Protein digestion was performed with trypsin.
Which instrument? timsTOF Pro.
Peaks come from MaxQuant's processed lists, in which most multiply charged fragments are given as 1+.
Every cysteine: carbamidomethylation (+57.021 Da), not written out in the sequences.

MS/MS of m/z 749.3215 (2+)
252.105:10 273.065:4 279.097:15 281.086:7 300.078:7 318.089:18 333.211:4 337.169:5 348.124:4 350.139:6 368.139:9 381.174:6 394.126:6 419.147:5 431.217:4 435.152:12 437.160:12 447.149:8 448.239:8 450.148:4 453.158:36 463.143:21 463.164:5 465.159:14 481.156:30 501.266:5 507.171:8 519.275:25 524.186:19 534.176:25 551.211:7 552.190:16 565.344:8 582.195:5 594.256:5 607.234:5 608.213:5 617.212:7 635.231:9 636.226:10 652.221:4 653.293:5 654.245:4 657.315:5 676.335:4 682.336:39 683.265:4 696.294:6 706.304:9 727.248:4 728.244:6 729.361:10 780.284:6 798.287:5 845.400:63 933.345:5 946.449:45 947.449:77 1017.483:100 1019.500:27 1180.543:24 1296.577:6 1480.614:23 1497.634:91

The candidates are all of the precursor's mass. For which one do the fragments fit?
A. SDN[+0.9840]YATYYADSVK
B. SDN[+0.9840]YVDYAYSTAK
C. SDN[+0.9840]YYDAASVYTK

A, sequence SDN[+0.9840]YATYYADSVK.

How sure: probable
Matched peaks: 279.097: internal N[+0.9840]Y; 300.078: b3-18; 318.089: b3; 333.211: y3; 431.217: y4-17; 448.239: y4; 453.158: a4; 463.143: b4-18; 465.159: internal DN[+0.9840]YA; 481.156: b4; 501.266: y5-18; 519.275: y5; 534.176: b5-18; 552.190: b5; 635.231: b6-18; 682.336: y6; 798.287: b7-18; 845.400: y7; 946.449: y8; 1017.483: y9; 1180.543: y10; 1497.634: parent